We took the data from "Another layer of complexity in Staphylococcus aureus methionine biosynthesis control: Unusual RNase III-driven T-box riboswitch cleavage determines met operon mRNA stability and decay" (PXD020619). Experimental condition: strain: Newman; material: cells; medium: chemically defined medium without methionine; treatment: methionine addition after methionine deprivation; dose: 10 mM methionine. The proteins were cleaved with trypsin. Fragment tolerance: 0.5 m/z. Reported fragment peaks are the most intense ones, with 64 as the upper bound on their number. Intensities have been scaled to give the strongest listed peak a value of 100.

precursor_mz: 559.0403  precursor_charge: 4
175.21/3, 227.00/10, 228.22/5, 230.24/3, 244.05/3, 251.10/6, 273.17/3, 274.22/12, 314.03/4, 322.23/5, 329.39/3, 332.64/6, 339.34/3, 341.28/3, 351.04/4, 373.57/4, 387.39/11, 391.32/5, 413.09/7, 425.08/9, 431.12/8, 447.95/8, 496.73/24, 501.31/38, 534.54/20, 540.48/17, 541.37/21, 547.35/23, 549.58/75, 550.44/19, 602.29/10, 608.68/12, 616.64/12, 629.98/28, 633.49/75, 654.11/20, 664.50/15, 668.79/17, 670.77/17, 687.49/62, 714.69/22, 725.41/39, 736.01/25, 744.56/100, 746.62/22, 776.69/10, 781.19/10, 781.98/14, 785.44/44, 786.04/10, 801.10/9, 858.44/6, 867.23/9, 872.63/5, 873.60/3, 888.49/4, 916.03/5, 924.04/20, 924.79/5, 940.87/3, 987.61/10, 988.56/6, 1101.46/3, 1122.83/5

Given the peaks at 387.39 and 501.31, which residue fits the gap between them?
Spacing 113.92 -> asparagine (N), residue mass 114.04.

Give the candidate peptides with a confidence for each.
RLAYEINDFKDGFYNIVR
Confidence: 99%

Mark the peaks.
175.21	y1
274.22	y2
387.39	y3
501.31	y4
664.50	y5
629.98	y10++
687.49	y11++
744.56	y12++
496.73	y12+++
801.10	y13++
534.54	y13+++
341.28	b3
633.49	b5
746.62	b6
431.12	b7++
1122.83	b9
785.44	b13++
867.23	b14++
924.04	b15++
776.69	b13-H2O++

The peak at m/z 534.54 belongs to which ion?
The ion at m/z 534.54 is y13+++, corresponding to the last 13 residues (INDFKDGFYNIVR), charge 3+.

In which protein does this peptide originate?
Small ribosomal subunit protein bS6 (rpsF, A6QE47), residues 47 to 64.